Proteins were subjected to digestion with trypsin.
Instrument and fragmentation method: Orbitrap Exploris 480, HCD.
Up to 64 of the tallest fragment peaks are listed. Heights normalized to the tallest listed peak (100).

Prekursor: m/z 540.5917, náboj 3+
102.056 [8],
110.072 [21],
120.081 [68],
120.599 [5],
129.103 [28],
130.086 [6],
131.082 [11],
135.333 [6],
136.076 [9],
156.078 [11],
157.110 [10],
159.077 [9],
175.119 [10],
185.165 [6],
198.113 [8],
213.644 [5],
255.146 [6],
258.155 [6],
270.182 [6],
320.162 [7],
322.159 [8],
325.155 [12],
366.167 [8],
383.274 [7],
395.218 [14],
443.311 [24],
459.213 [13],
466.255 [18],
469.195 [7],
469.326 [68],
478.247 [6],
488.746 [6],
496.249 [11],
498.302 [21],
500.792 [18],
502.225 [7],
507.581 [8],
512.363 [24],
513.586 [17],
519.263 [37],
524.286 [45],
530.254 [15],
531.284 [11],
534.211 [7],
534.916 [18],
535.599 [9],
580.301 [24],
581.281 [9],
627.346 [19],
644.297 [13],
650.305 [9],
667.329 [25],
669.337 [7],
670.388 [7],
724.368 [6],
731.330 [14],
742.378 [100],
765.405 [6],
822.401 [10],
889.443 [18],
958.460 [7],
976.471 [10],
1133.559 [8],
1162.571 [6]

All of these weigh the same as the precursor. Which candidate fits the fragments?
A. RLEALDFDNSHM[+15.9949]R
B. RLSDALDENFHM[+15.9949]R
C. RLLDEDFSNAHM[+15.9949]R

Option C: RLLDEDFSNAHM[+15.9949]R. Matched ions (b and y): 4 for A, 4 for B and 15 for C.

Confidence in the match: high
Annotated peaks: 102.06 = immonium E | 110.07 = immonium H | 120.08 = immonium F | 157.11 = y1-H2O | 175.12 = y1 | 258.16 = y2-CH4SO | 322.16 = y2 | 366.17 = y6 2+ | 383.27 = b3 | 395.22 = y3-CH4SO | 459.21 = y3 | 466.26 = y4-CH4SO | 488.75 = b8 2+ | 498.30 = b4 | 519.26 = precursor-CH4SO 3+ | 530.25 = y4 | 534.92 = precursor-NH3 3+ | 580.30 = y5-CH4SO | 581.28 = b10 2+ | 627.35 = b5 | 644.30 = y5 | 667.33 = y6-CH4SO | 724.37 = b6-H2O | 731.33 = y6 | 742.38 = b6 | 889.44 = b7 | 958.46 = b8-H2O | 976.47 = b8